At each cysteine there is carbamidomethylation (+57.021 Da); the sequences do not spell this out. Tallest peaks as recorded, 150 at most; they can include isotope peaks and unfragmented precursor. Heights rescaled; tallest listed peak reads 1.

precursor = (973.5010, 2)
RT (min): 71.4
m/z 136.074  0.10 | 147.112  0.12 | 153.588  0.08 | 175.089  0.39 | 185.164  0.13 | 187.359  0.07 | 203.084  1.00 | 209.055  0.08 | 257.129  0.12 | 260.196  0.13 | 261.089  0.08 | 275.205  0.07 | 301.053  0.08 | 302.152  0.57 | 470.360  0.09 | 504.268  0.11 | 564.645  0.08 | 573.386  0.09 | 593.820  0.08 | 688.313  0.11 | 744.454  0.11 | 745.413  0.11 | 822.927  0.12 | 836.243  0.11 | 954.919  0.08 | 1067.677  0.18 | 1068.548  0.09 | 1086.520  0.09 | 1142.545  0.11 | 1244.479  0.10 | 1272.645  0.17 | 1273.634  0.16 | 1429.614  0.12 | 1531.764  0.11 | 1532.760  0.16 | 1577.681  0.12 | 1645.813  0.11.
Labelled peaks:
147.112: y1 +K
260.196: y2 +L
504.268: y4 +DE
745.413: y6 +QL
1068.548: y9 +SHV
1272.645: y11 +GF
1531.764: y14 +GTT
822.927: y15(2+) +I
203.084: b2 +AM
302.152: b3 +V
175.089: a2
1532.760: y14 iso1
First choice: AMVIGTTGFSHVQLDELK
Match probability: 0.99
Theoretical neutral mass: 1944.9979 Da; Mass error: -5.4 ppm; Matched intensity: 54%; Cleavages seen: 9 of 17; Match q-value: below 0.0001; Source protein: 4-hydroxy-tetrahydrodipicolinate reductase (dapB, A0A0K2G7A9); Location: 94-111; Organism: Nitrospira moscoviensis; Precursor neutral mass: 1944.987 Da

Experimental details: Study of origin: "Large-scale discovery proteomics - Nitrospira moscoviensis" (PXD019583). Origin (species): Nitrospira moscoviensis. enzyme=trypsin. For these measurements the instrument was Q Exactive.